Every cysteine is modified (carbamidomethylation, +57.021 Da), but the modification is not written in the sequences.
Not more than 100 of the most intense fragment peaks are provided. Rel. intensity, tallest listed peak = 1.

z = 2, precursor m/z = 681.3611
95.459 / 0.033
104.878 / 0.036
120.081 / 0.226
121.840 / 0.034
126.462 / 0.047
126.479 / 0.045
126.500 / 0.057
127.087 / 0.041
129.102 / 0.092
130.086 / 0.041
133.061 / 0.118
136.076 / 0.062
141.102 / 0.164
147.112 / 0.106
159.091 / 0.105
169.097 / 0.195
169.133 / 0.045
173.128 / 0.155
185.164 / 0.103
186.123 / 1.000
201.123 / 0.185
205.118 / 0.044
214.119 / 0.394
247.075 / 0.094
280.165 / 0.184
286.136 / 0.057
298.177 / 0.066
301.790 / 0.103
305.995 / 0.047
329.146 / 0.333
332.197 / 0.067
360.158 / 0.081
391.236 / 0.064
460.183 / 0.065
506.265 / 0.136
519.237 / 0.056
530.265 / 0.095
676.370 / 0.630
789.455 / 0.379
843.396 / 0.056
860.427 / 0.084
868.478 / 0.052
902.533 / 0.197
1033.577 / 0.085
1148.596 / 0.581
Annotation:
147.112: y(1) +K
391.236: y(3) +ML
506.265: y(4) +D
676.370: y(6) +GL
789.455: y(7) +L
902.533: y(8) +L
1033.577: y(9) +M
1148.596: y(10) +D
214.119: b(2) +NV
329.146: b(3) +D
460.183: b(4) +M
129.102: y(1)-H2O
130.086: y(1)-NH3
186.123: a(2)
247.075: DM internal
360.158: DML internal
Candidate: NVDMLLGLDMLK
Assignment confidence: high
PTMs: none; Elemental formula: C59H104N14O18S2; Monoisotopic mass: 1360.7094 Da; Mass error: -1.3 ppm; Backbone bonds with an ion: 8 of 11; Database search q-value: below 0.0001; Taxon: Sordaria macrospora; Observed mass: 1360.708 Da; Order not shown by the fragments: N1-V2, G7-L8, M10-L11

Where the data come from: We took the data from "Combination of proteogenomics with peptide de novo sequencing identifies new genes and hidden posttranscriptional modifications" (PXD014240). Sample source (organism): Sordaria macrospora. Conditions of this sample: strain: R19027 (wild type); genotype: wild type; genome: PRJNA391581; material: mycelium; time: 7 days; medium: BMM liquid medium; method: trypsin digestion, pH 8. Digest: trypsin.